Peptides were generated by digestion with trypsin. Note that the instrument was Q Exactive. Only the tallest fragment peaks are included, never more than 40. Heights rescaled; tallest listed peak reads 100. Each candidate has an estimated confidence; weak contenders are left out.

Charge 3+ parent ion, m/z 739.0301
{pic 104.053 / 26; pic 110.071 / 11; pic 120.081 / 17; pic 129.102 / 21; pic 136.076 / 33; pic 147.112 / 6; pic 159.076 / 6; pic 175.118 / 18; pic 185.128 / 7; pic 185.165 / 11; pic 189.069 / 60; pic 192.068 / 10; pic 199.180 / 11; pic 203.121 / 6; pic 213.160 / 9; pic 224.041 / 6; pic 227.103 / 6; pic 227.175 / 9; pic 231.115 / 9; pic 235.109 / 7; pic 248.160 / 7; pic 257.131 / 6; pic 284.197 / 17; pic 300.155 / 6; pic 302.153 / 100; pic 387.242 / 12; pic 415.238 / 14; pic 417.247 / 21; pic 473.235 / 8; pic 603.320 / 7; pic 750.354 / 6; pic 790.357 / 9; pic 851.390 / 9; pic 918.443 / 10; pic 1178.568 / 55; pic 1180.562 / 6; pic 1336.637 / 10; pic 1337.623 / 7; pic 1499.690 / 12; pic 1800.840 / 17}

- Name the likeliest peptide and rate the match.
  MGLLVMAYGTPYKEEDIER (prob. 99%)

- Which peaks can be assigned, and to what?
  - b3, 302.153
- b2, 189.069
- y9, 1178.568
- immonium Y, 136.076
- immonium M, 104.053
- y3, 417.247
- y1, 175.118
- y15, 1800.840
- int(GLL), 284.197
- b4, 415.238
- y12, 1499.690
- a4, 387.242
- int(LL-CO), 199.180
- int(LV-CO), 185.165
- y7, 918.443
- y11, 1336.637
- y6, 790.357
- int(VM), 231.115
- y14^2, 851.390
- int(LL), 227.175
- int(LV), 213.160
- int(AY), 235.109
- y12^2, 750.354
- int(VM-CO), 203.121
- int(GT), 159.076

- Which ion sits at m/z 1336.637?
  Ion y11 is the peak at m/z 1336.637: the last 11 residues (GTPYKEEDIER), charge 1+.

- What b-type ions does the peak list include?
  b2, b3 and b4.